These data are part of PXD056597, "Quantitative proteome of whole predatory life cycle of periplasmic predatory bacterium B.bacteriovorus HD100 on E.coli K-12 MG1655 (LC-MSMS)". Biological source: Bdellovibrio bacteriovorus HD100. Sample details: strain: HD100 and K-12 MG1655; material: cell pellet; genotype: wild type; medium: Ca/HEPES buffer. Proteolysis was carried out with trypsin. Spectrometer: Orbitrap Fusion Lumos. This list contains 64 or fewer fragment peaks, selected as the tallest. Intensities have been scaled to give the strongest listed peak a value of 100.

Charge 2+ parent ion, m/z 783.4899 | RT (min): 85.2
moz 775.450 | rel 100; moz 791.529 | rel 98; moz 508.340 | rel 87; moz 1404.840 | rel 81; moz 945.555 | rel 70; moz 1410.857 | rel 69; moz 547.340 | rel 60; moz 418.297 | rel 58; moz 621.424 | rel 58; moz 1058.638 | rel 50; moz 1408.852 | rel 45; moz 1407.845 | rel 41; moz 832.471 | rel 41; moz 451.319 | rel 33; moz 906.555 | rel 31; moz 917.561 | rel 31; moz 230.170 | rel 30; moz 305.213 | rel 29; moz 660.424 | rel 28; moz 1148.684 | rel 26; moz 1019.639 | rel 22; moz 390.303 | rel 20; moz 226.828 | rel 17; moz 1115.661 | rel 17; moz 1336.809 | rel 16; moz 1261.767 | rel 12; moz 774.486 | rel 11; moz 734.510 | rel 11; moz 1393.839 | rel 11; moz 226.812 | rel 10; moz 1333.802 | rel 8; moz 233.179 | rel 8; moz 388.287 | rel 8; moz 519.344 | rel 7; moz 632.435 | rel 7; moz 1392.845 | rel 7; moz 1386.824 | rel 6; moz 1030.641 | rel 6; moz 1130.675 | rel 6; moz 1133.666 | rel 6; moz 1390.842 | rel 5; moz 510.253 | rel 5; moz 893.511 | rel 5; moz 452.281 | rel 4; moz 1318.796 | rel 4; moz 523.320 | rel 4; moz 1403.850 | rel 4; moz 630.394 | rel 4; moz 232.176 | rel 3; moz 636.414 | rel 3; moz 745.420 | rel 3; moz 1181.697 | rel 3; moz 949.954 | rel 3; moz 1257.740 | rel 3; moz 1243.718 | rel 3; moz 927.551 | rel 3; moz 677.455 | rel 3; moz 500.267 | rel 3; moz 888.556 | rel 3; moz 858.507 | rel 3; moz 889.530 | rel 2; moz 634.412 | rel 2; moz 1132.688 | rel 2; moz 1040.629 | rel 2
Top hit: (+304.21)-LELDGLLGK(+304.21)
Assignment confidence: low
Close rivals: (+304.21)-LELDGILGK(+304.21) - low
The I/L forms fit the peaks equally well.
Precursor neutral mass: 1564.965 Da
Labelled peaks for the leading candidate: b4 775.450 | y5 791.529 | y2 508.340 | b6 945.555 | b2 547.340 | b1 418.297 | y3 621.424 | b7 1058.638 | b5 832.471 | y1 451.319 | y6 906.555 | a6 917.561 | tag ion 305.213 | b3 660.424 | y8 1148.684 | y7 1019.639 | a1 390.303 | b8 1115.661 | precursor-H2O++ 774.486 | y4 734.510 | a2 519.344 | a3 632.435 | a7 1030.641 | y8-H2O 1130.675 | b6-H2O 927.551 | y6-NH3 889.530 | b7-H2O 1040.629